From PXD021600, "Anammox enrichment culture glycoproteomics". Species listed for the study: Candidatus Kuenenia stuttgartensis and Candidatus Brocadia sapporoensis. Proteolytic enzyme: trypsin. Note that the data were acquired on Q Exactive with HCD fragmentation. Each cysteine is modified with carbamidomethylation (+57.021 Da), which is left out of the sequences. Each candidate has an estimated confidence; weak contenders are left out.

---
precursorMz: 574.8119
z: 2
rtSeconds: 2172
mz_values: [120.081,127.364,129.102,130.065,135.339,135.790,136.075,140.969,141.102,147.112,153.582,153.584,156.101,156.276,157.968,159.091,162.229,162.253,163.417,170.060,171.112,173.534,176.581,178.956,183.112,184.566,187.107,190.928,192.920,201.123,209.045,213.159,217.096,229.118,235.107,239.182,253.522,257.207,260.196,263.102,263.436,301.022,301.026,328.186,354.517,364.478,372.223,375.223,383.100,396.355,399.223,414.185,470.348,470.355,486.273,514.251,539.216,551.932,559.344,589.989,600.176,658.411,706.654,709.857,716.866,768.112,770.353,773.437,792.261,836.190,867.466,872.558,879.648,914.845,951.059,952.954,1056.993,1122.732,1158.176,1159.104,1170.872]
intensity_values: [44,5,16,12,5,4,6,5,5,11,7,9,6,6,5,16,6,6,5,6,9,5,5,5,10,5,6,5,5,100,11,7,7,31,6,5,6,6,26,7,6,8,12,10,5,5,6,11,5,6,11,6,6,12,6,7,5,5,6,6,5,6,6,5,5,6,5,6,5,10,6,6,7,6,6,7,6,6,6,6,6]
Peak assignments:
y1+	147.112
y2+	260.196
y3+	375.223
y5+	559.344
y6+	658.411
y7+	773.437
b2+	229.118
y1-H2O+	129.102
a2+	201.123
DVI internal	328.186
DVIA internal	399.223
Imm-F	120.081
Ranking:
1) DLFDVIADIK (99%)
Modifications: none | Error: -2.8 ppm | Share of listed intensity explained: 39% | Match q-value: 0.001 | Order taken from the database: D1-L2, I6-A7